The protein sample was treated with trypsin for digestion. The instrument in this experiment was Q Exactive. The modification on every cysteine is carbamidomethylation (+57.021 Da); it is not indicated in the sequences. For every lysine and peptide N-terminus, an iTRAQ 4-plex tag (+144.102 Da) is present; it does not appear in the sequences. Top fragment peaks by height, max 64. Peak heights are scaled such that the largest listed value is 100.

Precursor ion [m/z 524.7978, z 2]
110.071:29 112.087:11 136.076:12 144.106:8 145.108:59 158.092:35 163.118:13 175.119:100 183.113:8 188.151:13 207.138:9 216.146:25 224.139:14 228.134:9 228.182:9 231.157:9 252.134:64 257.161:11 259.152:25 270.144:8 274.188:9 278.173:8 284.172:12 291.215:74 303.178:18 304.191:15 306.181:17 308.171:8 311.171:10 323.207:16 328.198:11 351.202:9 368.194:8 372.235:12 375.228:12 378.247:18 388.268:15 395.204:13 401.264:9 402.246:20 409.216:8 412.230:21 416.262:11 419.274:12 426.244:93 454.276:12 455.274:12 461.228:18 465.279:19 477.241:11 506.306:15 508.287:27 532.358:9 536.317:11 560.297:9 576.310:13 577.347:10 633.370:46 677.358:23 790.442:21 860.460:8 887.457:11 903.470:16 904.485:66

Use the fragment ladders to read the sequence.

Precursor at m/z 524.7978 and 2+, hence neutral mass 1047.581 Da.

y ladder as read from the C-terminus, with water plus a proton (19.018) as the base:
y1 175.119: +156.101 = R
y(n) 477.241: +302.122 = a gap, not read here
y(n) 576.310: +99.069 = V
y(n) 677.358: +101.048 = T
y(n) 790.442: +113.084 = L/I
Mass difference, last y ion to MH+: 258.15 = N with the terminal +144.10

b ions in order from the N-terminus, measured from a proton (1.007):
b1 259.152: +258.145 = N with the terminal +144.10
b2 372.235: +113.083 = L/I

The steps fix NLTV<gap 302.122>R, where a mass stands for residues that they leave open. Mass does not tell L from I, so L stands for either.

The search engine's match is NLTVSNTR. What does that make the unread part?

SNT accounts for the 302.122 gap (calc. 302.123).
Peptide mass: 1047.579 Da (calculated).

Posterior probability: 99%
Peak labels:
112.087: imm. R-NH3
145.108: whole tag
158.092: y1-NH3
175.119: y1
231.157: a1
259.152: b1
372.235: b2
455.274: b3-H2O
477.241: y4
576.310: y5
677.358: y6
790.442: y7